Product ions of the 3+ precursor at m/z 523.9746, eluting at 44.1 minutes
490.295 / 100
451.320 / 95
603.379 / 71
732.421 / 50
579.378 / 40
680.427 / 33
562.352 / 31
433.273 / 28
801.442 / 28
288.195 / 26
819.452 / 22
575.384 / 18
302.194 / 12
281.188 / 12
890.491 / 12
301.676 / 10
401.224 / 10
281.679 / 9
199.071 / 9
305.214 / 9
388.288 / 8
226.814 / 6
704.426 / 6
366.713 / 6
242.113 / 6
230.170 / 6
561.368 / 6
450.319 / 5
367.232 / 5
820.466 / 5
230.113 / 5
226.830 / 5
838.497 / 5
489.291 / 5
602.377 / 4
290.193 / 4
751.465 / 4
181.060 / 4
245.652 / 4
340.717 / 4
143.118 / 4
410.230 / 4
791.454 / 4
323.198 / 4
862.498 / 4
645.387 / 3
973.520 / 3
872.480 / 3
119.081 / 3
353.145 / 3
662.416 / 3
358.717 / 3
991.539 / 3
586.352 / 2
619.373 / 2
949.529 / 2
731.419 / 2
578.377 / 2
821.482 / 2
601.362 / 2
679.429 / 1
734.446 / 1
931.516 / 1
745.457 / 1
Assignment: [TMTpro]-QGIESATQK[TMTpro] [99%]
Modified residues: a TMTpro tag on the N-terminus and a TMTpro tag on K9
Matched intensity: 77%
Bond coverage: 8 of 8
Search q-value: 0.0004
Ions assigned:
490.295 / 100 b(2)
451.320 / 95 y(1)
603.379 / 71 b(3)
732.421 / 50 b(4)
579.378 / 40 y(2)
680.427 / 33 y(3)
562.352 / 31 y(2)-NH3
433.273 / 28 b(1)
801.442 / 28 b(5)-H2O
288.195 / 26 unassigned
819.452 / 22 b(5)
575.384 / 18 a(3)
302.194 / 12 unassigned
281.188 / 12 unassigned
890.491 / 12 b(6)
301.676 / 10 unassigned
401.224 / 10 unassigned
281.679 / 9 y(2)-NH3++
199.071 / 9 unassigned
305.214 / 9 cleaved tag
388.288 / 8 unassigned
226.814 / 6 unassigned
704.426 / 6 a(4)
366.713 / 6 unassigned
242.113 / 6 unassigned
230.170 / 6 unassigned
561.368 / 6 y(2)-H2O
450.319 / 5 unassigned
367.232 / 5 y(4)-H2O++
820.466 / 5 unassigned
230.113 / 5 internal TQ
226.830 / 5 unassigned
838.497 / 5 y(5)
489.291 / 5 unassigned
602.377 / 4 unassigned
290.193 / 4 y(2)++
751.465 / 4 y(4)
181.060 / 4 unassigned
245.652 / 4 unassigned
340.717 / 4 y(3)++
143.118 / 4 unassigned
410.230 / 4 unassigned
791.454 / 4 a(5)
323.198 / 4 unassigned
862.498 / 4 a(6)
645.387 / 3 unassigned
973.520 / 3 b(7)-H2O
872.480 / 3 b(6)-H2O
119.081 / 3 unassigned
353.145 / 3 unassigned
662.416 / 3 y(3)-H2O
358.717 / 3 unassigned
991.539 / 3 b(7)
586.352 / 2 b(3)-NH3
619.373 / 2 unassigned
949.529 / 2 y(6)-H2O
731.419 / 2 unassigned
578.377 / 2 unassigned
821.482 / 2 unassigned
601.362 / 2 unassigned
679.429 / 1 unassigned
734.446 / 1 unassigned
931.516 / 1 unassigned
745.457 / 1 unassigned

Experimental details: The peptides come from proteins digested with trypsin. MS used: Orbitrap Fusion Lumos.